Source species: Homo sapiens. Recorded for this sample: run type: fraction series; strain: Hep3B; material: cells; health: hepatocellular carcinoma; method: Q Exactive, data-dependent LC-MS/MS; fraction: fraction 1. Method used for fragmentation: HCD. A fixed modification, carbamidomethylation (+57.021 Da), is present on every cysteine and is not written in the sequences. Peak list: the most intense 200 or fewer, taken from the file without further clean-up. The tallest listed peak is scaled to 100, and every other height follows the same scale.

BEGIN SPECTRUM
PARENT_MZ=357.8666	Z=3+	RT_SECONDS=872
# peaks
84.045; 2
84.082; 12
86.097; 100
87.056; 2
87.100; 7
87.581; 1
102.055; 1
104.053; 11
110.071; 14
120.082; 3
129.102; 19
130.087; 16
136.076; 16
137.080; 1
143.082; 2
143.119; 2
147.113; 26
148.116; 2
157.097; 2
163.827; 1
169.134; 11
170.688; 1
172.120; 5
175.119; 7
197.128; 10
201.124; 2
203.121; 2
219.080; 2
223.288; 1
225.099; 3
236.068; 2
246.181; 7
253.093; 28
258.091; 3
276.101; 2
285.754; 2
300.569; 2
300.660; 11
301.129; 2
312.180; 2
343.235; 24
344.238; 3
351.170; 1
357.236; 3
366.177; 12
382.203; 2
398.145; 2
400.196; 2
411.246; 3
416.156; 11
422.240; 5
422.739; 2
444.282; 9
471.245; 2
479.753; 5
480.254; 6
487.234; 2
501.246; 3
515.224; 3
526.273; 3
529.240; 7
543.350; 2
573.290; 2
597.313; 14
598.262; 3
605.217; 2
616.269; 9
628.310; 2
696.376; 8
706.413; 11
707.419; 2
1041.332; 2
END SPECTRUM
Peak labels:
  147.113 y1 +K
  246.181 y2 +V
  343.235 y3 +P
  172.120 y3 2+
  444.282 y4 +T
  543.350 y5 +V
  706.413 y6 +Y
  422.240 y7 2+ +H
  479.753 y8 2+ +D
  366.177 b3 +IDH
  529.240 b4 +Y
  628.310 b5 +V
  129.102 y1-H2O
  130.087 y1-NH3
  471.245 y8-NH3 2+
  201.124 a2
  501.246 a4
  169.134 int. PV-CO
  197.128 int. PV
  225.099 int. DH-CO
  253.093 int. DH
  301.129 int. HY
  400.196 int. HYV
  416.156 int. DHY
  515.224 int. DHYV
  84.082 immonium K-NH3
  86.097 immonium L/I
  110.071 immonium H
  136.076 immonium Y
  87.100 immonium L/I M+1
  137.080 immonium Y M+1
  148.116 y1 M+1
  344.238 y3 M+1
  422.739 y7 2+ M+1
  480.254 y8 2+ M+1
  707.419 y6 M+1
Candidates, best first:
  IDHYVTPVK (prob. 99%)
Modifications: none; Share of listed intensity explained: 77%; Source protein: Large ribosomal subunit protein uL16m (MRPL16, Q9NX20); Location: 147-155; Species: Homo sapiens; Order taken from the database: none